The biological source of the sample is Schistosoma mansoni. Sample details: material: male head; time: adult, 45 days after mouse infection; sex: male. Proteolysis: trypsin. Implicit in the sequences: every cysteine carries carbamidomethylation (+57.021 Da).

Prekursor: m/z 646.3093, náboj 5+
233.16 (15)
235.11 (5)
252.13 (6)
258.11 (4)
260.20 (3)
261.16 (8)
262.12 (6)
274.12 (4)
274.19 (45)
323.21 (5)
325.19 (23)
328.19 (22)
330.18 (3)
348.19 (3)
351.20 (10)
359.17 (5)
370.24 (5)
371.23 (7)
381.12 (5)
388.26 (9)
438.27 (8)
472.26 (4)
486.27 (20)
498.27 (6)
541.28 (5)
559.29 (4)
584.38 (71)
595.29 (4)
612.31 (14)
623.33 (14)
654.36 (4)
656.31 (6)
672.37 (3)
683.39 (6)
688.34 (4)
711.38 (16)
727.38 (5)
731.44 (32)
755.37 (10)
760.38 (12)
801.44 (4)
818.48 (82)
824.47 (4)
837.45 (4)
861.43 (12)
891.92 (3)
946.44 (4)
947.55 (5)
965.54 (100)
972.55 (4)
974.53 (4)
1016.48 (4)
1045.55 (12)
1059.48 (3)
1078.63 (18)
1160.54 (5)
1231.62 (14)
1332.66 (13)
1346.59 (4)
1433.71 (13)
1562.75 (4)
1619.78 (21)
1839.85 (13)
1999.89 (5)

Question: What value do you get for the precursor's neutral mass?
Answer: 3226.510 Da, the result of (m/z minus 1.00728) times 5.

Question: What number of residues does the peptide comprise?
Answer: 30 residues in total.

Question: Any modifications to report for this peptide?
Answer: No modifications to list.

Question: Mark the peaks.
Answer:
274.19: y2
486.27: y4
623.33: y5
760.38: y6
861.43: y7
1045.55: y9
1231.62: y11
1332.66: y12
1433.71: y13
1562.75: y14
1619.78: y15
891.92: y16^2
1839.85: y17
1999.89: y18
258.11: b3
656.31: b7
755.37: b8
1016.48: b10
727.38: a8
252.13: int(PPG)
351.20: int(PPGV)
381.12: int(CGY)
498.27: int(PPGVF)
612.31: int(PPGVFN)

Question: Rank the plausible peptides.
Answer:
* EAGFPPGVFNVICGYGETTGEALTHHPDVR (prob. 0.99)

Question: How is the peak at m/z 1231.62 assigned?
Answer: Ion y11 is the peak at m/z 1231.62: the last 11 residues (GEALTHHPDVR), charge 1+.